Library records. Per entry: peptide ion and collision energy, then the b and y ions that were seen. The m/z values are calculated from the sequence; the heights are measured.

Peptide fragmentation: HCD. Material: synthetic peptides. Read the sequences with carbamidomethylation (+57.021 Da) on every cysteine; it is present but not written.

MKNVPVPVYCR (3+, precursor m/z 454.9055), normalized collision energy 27
175.1190 : 3 [y1]
260.1427 : 2 [b2]
285.6570 : 15 [b5++]
335.1496 : 2 [y2]
335.1913 : 2 [b6++]
347.6707 : 61 [y5++]
374.1856 : 2 [b3]
383.7177 : 2 [b7++]
473.2541 : 10 [b4]
498.2129 : 39 [y3]
570.3068 : 21 [b5]
597.2814 : 22 [y4]
669.3752 : 15 [b6]
694.3341 : 100 [y5]
793.4025 : 1 [y6]
890.4553 : 1 [y7]

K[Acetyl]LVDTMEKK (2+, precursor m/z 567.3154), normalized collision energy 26
147.1128 : 10 [y1]
275.2078 : 17 [y2]
284.1969 : 40 [b2]
383.2653 : 17 [b3]
404.2504 : 4 [y3]
482.2626 : 2 [y8++]
498.2922 : 12 [b4]
535.2908 : 5 [y4]
599.3399 : 2 [b5]
636.3385 : 20 [y5]
730.3804 : 2 [b6]
751.3655 : 38 [y6]
850.4339 : 100 [y7]
859.4230 : 7 [b7]
963.5179 : 20 [y8]
987.5179 : 3 [b8]

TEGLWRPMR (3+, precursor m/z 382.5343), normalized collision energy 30
175.1190 : 19 [y1]
231.0975 : 7 [b2]
280.1603 : 4 [y4++]
288.1190 : 2 [b3]
373.2000 : 14 [y5++]
403.2122 : 19 [y3]
429.7420 : 5 [y6++]
458.2527 : 100 [y7++]
522.7740 : 44 [y8++]

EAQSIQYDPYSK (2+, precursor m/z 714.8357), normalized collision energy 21
147.1128 : 4 [y1]
201.0870 : 4 [b2]
234.1448 : 8 [y2]
329.1456 : 15 [b3]
397.2082 : 3 [y3]
416.1776 : 10 [b4]
450.7085 : 2 [y7++]
494.2609 : 49 [y4]
507.2505 : 2 [y8++]
529.2617 : 13 [b5]
550.7666 : 1 [y9++]
609.2878 : 27 [y5]
614.7958 : 26 [y10++]
650.3144 : 4 [y11++]
657.3203 : 8 [b6]
772.3512 : 43 [y6]
820.3835 : 5 [b7]
900.4098 : 100 [y7]
935.4105 : 9 [b8]
1013.4938 : 21 [y8]
1100.5259 : 36 [y9]
1195.5266 : 2 [b10]
1228.5845 : 4 [y10]

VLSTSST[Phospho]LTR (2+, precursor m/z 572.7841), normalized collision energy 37
175.1190 : 31 [y1]
213.1598 : 100 [b2]
300.1918 : 9 [b3]
570.2647 : 8 [y4]
657.2968 : 14 [y5]
744.3287 : 26 [y6]
845.3765 : 15 [y7]
932.4084 : 63 [y8]
1045.4926 : 6 [y9]

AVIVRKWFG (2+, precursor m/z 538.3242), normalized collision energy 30
171.1128 : 58 [b2]
223.1077 : 32 [y2]
284.1969 : 18 [b3]
396.7294 : 8 [y6++]
409.1870 : 6 [y3]
427.2740 : 25 [b7++]
453.2714 : 87 [y7++]
500.8082 : 23 [b8++]
667.4614 : 26 [b6]
693.3831 : 22 [y5]
792.4515 : 66 [y6]
853.5406 : 18 [b7]
905.5356 : 100 [y7]

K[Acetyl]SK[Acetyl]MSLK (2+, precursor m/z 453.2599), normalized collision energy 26
147.1128 : 33 [y1]
258.1448 : 17 [b2]
260.1969 : 9 [y2]
323.6651 : 1 [b5++]
347.2289 : 24 [y3]
428.2504 : 19 [b3]
478.2694 : 25 [y4]
559.2908 : 7 [b4]
646.3229 : 6 [b5]
648.3749 : 57 [y5]
735.4069 : 100 [y6]
759.4069 : 4 [b6]